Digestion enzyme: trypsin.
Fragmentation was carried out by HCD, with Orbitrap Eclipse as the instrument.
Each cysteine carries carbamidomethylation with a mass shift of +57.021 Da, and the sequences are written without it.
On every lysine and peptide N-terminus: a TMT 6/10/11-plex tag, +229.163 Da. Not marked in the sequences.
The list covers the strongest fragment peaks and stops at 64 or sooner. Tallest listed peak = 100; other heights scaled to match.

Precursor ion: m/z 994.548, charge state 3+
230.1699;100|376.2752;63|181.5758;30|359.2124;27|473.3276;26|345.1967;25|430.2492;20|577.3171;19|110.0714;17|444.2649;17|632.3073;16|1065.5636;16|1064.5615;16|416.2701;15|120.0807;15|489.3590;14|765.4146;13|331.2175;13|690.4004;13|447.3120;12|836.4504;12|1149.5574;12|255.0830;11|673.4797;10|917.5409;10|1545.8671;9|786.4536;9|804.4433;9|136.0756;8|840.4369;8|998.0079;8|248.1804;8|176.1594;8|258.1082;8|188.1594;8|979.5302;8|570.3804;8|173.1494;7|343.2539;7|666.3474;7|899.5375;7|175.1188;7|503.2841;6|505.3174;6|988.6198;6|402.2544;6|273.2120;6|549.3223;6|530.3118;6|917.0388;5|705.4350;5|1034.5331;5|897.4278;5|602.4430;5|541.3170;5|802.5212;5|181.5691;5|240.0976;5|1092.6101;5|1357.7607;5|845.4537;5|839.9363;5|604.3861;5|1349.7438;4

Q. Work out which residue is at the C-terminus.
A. Lysine, i.e. K.

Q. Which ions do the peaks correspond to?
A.
y1: 376.2752
y2: 489.3590
y3: 602.4430
y4: 673.4797
y5: 802.5212
y7: 988.6198
y13++: 917.0388
b1: 359.2124
b2: 430.2492
b3: 577.3171
b4: 690.4004
b5: 804.4433
b7: 1034.5331
b8: 1149.5574
b11++: 839.9363
a1: 331.2175
a2: 402.2544
a3: 549.3223
int. DKG: 530.3118
immonium F: 120.0807
intact tag: 230.1699
b11++ isotope: 840.4369
y13++ isotope: 917.5409

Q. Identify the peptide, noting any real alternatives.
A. EAFLNTEDKGDSLDSVEALIK (very high, 99%)

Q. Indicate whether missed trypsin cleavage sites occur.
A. Yes, 1: after K9.